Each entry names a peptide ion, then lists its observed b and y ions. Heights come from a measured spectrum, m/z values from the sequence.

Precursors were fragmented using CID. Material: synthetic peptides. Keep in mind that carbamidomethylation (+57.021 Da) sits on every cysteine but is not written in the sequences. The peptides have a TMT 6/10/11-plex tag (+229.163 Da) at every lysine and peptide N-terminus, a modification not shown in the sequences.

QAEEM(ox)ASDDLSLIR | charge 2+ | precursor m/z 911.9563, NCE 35
• 358.229:15 b1
• 401.287:4 y3
• 429.266:10 b2
• 488.319:5 y4
• 558.308:21 b3
• 601.403:100 y5
• 687.351:26 b4
• 716.430:62 y6
• 831.457:6 y7
• 834.386:10 b5
• 918.489:7 y8
• 989.526:10 y9
• 992.456:3 b7
• 1107.483:32 b8
• 1136.562:10 y10
• 1222.510:52 b9
• 1265.604:10 y11
• 1335.594:5 b10
• 1394.647:7 y12
• 1422.626:2 b11
• 1465.684:14 y13
• 1535.710:3 b12
• 1648.794:10 b13

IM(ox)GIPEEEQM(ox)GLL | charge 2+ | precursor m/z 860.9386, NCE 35
• 343.254:1 b1
• 449.243:2 y4
• 490.290:2 b2
• 547.311:2 b3
• 577.301:2 y5
• 660.395:100 b4
• 706.344:3 y6
• 835.387:3 y7
• 886.491:8 b6
• 1015.533:8 b7
• 1061.482:42 y9
• 1144.576:7 b8
• 1272.634:7 b9
• 1378.623:2 y12
• 1419.670:1 b10

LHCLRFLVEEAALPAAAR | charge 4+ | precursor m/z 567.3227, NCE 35
• 243.145:15 y5^2
• 299.687:2 y6^2
• 317.193:2 y3
• 388.230:4 y4
• 466.602:2 b9^3
• 485.283:100 y5
• 509.617:15 b10^3
• 533.296:87 b11^3
• 556.975:12 b12^3
• 585.344:3 b7^2
• 594.669:39 b13^3
• 598.367:6 y6
• 634.879:1 b8^2
• 650.699:1 b15^3
• 669.404:4 y7
• 699.400:3 b9^2
• 763.921:11 b10^2
• 799.440:29 b11^2
• 834.958:60 b12^2
• 891.500:25 b13^2
• 893.985:1 y16^2

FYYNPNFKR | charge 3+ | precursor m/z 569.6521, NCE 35
• 175.119:16 y1
• 340.226:5 y3^2
• 377.239:26 b1
• 445.774:47 y5^2
• 502.796:11 y6^2
• 532.377:11 y2
• 540.302:53 b2
• 584.327:16 y7^2
• 665.859:89 y8^2
• 679.445:5 y3
• 703.365:42 b3
• 766.919:100 b8^2
• 817.408:84 b4
• 890.541:11 y5
• 1004.584:5 y6

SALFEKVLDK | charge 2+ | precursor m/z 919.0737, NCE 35
• 317.202:6 b1
• 376.276:79 y1
• 388.239:11 b2
• 491.303:11 y2
• 501.323:16 b3
• 530.860:12 y5^2
• 567.850:7 b6^2
• 595.381:2 y6^2
• 604.387:21 y3
• 617.384:8 b7^2
• 648.392:11 b4
• 668.916:7 y7^2
• 673.926:7 b8^2
• 703.455:15 y4
• 725.458:7 y8^2
• 731.440:94 b9^2
• 760.976:9 y9^2
• 777.434:21 b5
• 1060.713:19 y5
• 1134.692:18 b6
• 1189.756:13 y6
• 1233.761:21 b7
• 1336.824:15 y7
• 1346.845:15 b8
• 1449.908:6 y8
• 1461.872:100 b9
• 1520.945:4 y9

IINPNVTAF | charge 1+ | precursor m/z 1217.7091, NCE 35
• 343.254:4 b1
• 456.338:25 b2
• 570.381:75 b3
• 648.335:10 y6
• 667.434:7 b4
• 762.378:4 y7
• 781.477:47 b5
• 875.462:2 y8
• 880.545:100 b6
• 981.593:70 b7
• 1052.630:82 b8

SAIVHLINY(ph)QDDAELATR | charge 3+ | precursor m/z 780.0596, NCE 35
• 230.648:5 y4^2
• 276.167:5 y2
• 317.202:3 b1
• 330.687:3 y6^2
• 347.204:9 y3
• 369.229:100 b5^2
• 388.239:9 b2
• 425.771:69 b6^2
• 445.714:1 y8^2
• 460.288:20 y4
• 482.313:21 b7^2
• 501.323:30 b3
• 509.744:2 y9^2
• 539.335:22 b8^2
• 589.330:10 y5
• 600.392:91 b4
• 631.258:2 y10^2
• 660.367:53 y6
• 688.280:11 y11^2
• 724.879:11 b10^2
• 737.451:54 b5
• 744.822:37 y12^2
• 775.394:4 y7
• 801.364:11 y13^2
• 839.906:37 b12^2
• 850.535:22 b6
• 869.893:11 y14^2
• 875.424:16 b13^2
• 890.421:23 y8
• 919.428:4 y15^2
• 939.945:36 b14^2
• 963.619:12 b7
• 975.970:4 y16^2
• 996.487:21 b15^2
• 1011.488:7 y17^2
• 1018.480:22 y9
• 1032.006:12 b16^2
• 1077.662:3 b8
• 1082.530:5 b17^2
• 1261.510:15 y10
• 1320.691:2 b9
• 1375.553:38 y11
• 1488.637:13 y12
• 1601.721:2 y13